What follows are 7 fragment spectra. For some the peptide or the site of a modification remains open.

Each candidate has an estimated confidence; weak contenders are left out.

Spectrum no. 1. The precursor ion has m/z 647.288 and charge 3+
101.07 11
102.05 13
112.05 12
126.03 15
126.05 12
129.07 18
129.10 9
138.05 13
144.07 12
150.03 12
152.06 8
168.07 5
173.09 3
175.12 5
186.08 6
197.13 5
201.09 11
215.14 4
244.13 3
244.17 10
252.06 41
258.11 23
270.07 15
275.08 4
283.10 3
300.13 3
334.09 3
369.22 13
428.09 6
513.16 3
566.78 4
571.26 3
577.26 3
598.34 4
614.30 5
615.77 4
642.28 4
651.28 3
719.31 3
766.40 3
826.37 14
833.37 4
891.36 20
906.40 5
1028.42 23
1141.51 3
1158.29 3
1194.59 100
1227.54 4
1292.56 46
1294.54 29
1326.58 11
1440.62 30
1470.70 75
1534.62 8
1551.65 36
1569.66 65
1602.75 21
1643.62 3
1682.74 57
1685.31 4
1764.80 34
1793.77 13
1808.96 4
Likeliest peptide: GAEIENGQIHGDNNNSDR, 0.99
PTMs: none
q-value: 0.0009
Peak labels: 101.07: a2, 102.05: imm. E, 129.07: b2, 175.12: y1, 258.11: b3, 300.13: int. NGQ, 571.26: y10++, 719.31: y6, 833.37: y15-NH3++, 891.36: y8, 906.40: y16++, 1028.42: y9, 1141.51: y10, 1326.58: y12, 1440.62: y13, 1551.65: y14-H2O, 1569.66: y14, 1682.74: y15, 1793.77: y16-H2O

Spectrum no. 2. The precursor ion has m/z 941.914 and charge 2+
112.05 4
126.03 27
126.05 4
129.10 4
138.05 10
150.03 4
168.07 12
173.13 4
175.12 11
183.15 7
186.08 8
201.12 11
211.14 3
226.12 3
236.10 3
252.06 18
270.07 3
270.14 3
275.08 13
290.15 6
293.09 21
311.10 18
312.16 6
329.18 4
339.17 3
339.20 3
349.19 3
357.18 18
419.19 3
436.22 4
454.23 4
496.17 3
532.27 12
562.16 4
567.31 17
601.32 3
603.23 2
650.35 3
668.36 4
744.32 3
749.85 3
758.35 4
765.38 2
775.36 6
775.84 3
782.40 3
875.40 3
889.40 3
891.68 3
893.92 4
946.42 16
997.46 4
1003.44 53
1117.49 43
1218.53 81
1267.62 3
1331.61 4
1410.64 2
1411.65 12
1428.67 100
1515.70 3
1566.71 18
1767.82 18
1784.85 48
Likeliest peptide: SLS[Phospho]SPITNGGNNELEDR, 0.60; S[Phospho]LSSPITNGGNNELEDR, 0.20; SLSS[Phospho]PITNGGNNELEDR, 0.20
Too few site-determining ions to place the modification firmly.
Peak labels for the first candidate: 173.13: a2, 175.12: y1, 183.15: int. PI-CO, 201.12: b2, 211.14: int. PI, 270.14: b3-H3PO4, 290.15: y2, 329.18: int. ITN, 357.18: b4-H3PO4, 419.19: y3, 454.23: b5-H3PO4, 532.27: y4, 567.31: b6-H3PO4, 668.36: b7-H3PO4, 749.85: y14-NH3++, 758.35: y14++, 775.36: y6, 782.40: b8-H3PO4, 889.40: y7, 946.42: y8, 1003.44: y9, 1117.49: y10, 1218.53: y11, 1331.61: y12, 1411.65: y13-NH3, 1428.67: y13, 1515.70: y14

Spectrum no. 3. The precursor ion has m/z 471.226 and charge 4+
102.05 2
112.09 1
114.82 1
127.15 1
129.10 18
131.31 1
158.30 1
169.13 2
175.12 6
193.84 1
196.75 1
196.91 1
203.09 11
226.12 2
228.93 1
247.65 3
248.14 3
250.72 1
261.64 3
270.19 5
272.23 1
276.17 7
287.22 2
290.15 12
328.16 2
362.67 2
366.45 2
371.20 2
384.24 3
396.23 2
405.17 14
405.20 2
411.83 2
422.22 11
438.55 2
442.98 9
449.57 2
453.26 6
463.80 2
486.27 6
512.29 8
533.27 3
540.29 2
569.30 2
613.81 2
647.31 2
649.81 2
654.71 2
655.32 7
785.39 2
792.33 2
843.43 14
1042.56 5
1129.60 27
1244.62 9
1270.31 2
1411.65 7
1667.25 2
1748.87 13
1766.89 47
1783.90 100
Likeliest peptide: RLNS[Phospho]SDSAKPVNKDDR, 0.80; RLNSS[Phospho]DSAKPVNKDDR, 0.15
Too few site-determining ions to place the modification firmly.
Peak labels for the first candidate: 112.09: imm. R-NH3, 175.12: y1, 270.19: b2, 290.15: y2, 328.16: b6-H3PO4++, 384.24: b3, 405.17: y3, 422.22: y7++, 453.26: b4-H3PO4, 486.27: y8++, 533.27: y4, 540.29: b5-H3PO4, 569.30: b11-H3PO4++, 613.81: y11-H2O++, 647.31: y5, 655.32: b6-H3PO4, 843.43: y7, 1042.56: y9, 1129.60: y10, 1244.62: y11

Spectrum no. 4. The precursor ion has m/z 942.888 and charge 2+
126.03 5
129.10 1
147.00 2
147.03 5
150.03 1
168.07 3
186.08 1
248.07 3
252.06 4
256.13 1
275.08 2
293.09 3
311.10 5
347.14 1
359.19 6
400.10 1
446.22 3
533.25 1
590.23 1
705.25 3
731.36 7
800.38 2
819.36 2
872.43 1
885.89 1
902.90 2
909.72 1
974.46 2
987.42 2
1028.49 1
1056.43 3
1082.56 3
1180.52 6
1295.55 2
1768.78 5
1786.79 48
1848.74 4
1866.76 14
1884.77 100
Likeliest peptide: SC[Carbamidomethyl]VNEDGPKS[Phospho]PTSSPDK, 0.98
PTMs: carbamidomethylation on C2 and phosphorylation on S10
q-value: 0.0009
Peak labels: 129.10: y1-H2O, 248.07: b2, 347.14: b3, 359.19: y3, 446.22: y4, 533.25: y5, 590.23: b5, 705.25: b6, 731.36: y7, 800.38: y8-H3PO4, 819.36: y15++, 987.42: b9, 1056.43: b10-H3PO4, 1082.56: y11-H3PO4, 1180.52: y11, 1295.55: y12, 1884.77: parent

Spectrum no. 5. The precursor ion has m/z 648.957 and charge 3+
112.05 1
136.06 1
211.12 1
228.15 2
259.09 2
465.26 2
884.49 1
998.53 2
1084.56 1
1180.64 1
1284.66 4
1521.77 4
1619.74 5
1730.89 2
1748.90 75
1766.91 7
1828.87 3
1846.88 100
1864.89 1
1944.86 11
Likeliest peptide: ARPGT[Phospho]AEAEIEEIRS[Phospho]R, 0.90
PTMs: phosphorylation on T5 and phosphorylation on S15
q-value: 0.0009
Peak labels: 211.12: b2-NH3, 228.15: b2, 465.26: b5-H3PO4, 884.49: y7-H3PO4, 1084.56: y9-H3PO4, 1284.66: y11-H3PO4, 1619.74: y14-H3PO4, 1944.86: parent

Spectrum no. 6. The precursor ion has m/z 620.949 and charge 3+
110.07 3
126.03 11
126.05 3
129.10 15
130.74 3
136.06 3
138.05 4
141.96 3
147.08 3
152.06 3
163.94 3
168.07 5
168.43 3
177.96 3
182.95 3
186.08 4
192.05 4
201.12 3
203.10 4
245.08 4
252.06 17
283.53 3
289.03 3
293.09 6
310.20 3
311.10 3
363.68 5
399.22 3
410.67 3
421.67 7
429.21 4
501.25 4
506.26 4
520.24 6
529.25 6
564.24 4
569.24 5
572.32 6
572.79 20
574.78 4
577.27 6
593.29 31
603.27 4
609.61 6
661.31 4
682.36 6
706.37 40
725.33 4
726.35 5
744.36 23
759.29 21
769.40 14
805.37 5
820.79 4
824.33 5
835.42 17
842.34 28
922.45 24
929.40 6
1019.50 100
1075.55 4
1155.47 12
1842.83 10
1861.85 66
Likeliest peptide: RKSSS[Phospho]SEPSELSSNTGK, 0.30; RKS[Phospho]SSSEPSELSSNTGK, 0.30; RKSS[Phospho]SSEPSELSSNTGK, 0.25
Too few site-determining ions to place the modification firmly.
Peak labels for the first candidate: 129.10: y1-H2O, 201.12: int. LS, 421.67: b7++, 501.25: y10-H2O++, 506.26: y5, 529.25: b10-H3PO4++, 569.24: b10-H2O++, 574.78: y11++, 593.29: y6, 706.37: y7, 744.36: b7-H3PO4, 824.33: b7-H2O, 835.42: y8, 842.34: b7, 922.45: y9, 1019.50: y10, 1155.47: b10

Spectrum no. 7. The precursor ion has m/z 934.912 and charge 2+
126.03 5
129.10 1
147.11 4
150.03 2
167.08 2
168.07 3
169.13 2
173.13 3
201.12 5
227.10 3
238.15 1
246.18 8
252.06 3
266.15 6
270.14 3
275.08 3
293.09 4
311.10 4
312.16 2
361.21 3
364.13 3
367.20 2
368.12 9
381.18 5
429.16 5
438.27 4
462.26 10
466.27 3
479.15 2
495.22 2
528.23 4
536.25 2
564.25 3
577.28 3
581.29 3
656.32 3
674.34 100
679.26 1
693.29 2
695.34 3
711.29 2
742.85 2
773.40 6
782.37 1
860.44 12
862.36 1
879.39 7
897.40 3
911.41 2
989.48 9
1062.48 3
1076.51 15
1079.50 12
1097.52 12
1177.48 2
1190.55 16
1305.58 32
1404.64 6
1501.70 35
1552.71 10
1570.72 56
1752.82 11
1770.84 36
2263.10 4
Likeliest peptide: TVS[Phospho]PVDNSESVPDTDVK, 0.98
PTMs: phosphorylation on S3
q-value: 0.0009
Peak labels: 129.10: y1-H2O, 147.11: y1, 173.13: a2, 201.12: b2, 246.18: y2, 270.14: b3-H3PO4, 312.16: int. PVD, 361.21: y3, 364.13: int. VS[Phospho]P, 367.20: b4-H3PO4, 368.12: b3, 429.16: int. PDTD, 462.26: y4, 466.27: b5-H3PO4, 479.15: int. S[Phospho]PVD, 528.23: int. PDTDV, 536.25: a5, 564.25: b5, 577.28: y5, 581.29: b6-H3PO4, 656.32: y6-H2O, 674.34: y6, 695.34: b7-H3PO4, 742.85: y14-NH3++, 773.40: y7, 782.37: b8-H3PO4, 860.44: y8, 911.41: b9-H3PO4, 989.48: y9, 1076.51: y10, 1097.52: b11-H3PO4, 1177.48: b11-H2O, 1190.55: y11, 1305.58: y12, 1404.64: y13, 1501.70: y14, 1570.72: y15-H3PO4

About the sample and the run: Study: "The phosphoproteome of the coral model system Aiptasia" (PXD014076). This sample is of Exaiptasia diaphana origin. Phosphoproteomics of the sea anemone Aiptasia comparing aposymbiotic (symbiont-free) and symbiotic anemones. Urea lysis, FASP trypsin/Lys-C digestion, high pH reversed-phase fractionation, TiO2 phosphopeptide enrichment, nanoLC on C18 with Q Exactive HF (DDA) or Orbitrap Fusion Lumos (DIA). The protease used was trypsin. Where isotope peaks gave a fragment's charge, it was converted to its singly charged m/z.